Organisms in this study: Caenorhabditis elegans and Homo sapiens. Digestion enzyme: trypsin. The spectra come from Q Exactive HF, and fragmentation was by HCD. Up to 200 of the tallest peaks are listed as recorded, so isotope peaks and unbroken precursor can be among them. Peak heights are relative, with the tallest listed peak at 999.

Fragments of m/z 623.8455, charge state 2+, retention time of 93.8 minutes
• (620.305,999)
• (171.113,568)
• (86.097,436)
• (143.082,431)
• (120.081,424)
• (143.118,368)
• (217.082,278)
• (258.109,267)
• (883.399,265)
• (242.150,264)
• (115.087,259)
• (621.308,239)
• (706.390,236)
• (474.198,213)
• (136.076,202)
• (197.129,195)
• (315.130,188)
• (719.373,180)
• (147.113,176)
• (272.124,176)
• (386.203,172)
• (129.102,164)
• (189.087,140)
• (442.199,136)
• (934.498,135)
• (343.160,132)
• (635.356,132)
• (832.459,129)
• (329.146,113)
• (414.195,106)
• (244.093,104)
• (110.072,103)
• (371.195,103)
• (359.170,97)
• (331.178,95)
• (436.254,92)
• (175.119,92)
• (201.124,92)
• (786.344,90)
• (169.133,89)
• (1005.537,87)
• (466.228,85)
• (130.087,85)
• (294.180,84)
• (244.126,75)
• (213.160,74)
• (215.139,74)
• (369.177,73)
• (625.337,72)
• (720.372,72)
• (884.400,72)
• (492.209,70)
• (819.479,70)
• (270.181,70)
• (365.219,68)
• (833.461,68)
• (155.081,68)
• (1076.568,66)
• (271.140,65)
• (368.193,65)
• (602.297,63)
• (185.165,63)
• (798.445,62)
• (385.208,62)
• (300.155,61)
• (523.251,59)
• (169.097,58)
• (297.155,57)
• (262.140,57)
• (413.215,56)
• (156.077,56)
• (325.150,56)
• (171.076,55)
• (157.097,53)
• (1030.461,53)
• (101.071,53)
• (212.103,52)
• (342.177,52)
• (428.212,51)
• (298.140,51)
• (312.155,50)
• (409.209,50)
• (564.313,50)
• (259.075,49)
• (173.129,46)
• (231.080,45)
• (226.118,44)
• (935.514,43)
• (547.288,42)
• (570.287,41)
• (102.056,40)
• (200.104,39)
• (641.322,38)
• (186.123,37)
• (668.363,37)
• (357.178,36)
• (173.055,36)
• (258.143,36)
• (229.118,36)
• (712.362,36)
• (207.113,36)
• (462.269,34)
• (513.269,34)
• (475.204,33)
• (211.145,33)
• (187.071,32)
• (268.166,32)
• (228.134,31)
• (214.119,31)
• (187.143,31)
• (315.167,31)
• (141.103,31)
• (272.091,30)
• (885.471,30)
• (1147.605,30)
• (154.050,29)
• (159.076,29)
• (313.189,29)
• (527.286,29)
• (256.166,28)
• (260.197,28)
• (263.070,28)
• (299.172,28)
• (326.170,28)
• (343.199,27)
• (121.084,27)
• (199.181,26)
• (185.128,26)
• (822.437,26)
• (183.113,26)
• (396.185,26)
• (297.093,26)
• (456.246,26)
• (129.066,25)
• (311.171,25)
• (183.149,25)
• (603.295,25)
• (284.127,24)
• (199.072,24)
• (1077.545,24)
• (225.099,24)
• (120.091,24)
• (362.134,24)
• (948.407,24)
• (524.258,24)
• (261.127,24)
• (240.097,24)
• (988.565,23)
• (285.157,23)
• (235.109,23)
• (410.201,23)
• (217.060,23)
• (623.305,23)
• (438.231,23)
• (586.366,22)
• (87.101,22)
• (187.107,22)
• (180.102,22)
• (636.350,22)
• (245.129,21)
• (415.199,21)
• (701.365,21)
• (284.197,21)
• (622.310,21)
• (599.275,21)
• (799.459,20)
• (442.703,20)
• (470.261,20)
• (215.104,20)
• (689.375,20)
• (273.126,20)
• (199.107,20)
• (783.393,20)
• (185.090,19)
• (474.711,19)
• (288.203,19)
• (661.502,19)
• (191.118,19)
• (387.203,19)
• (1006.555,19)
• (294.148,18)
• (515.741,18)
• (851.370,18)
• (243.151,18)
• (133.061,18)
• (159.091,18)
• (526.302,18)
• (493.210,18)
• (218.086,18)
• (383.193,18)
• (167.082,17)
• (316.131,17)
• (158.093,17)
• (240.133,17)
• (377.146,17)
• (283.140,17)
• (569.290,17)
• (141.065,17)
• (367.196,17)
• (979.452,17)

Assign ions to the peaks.
y(1) +K 147.11
y(2) +F 294.18
y(3) +A 365.22
y(4) +A 436.25
y(5) +Q 564.31
y(6) +A 635.36
y(7) +A 706.39
y(8) +I 819.48
y(9) +D 934.50
y(10) +A 1005.54
y(11) +A 1076.57
y(12) +A 1147.61
b(2) +VA 171.11
b(3) +A 242.15
b(4) +A 313.19
b(5) +D 428.21
y(1)-H2O 129.10
y(1)-NH3 130.09
y(5)-NH3 547.29
b(5)-H2O 410.20
a(2) 143.12
int AAA 214.12
int IAA 256.17
int AAQ 271.14
int ADI 300.16
int AAAD 329.15
int AAQA 342.18
int AADI 371.20
Imm-L/I 86.10
Imm-Q 101.07
Imm-F 120.08
Imm-L/I 13C 87.10
Imm-F 13C 121.08
b(3) 13C 243.15

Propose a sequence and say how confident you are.
VAAADIAAQAAFK 99%
Another precursor seems to contribute: AADGVIVPGGFDK [z=2] - b(2) 143.08, b(3) 258.11, y(2) 262.14, b(4) 315.13, y(3) 409.21, y(4) 466.23, y(5) 523.25, b(6) 527.29, y(6) 620.31, y(7) 719.37, y(8) 832.46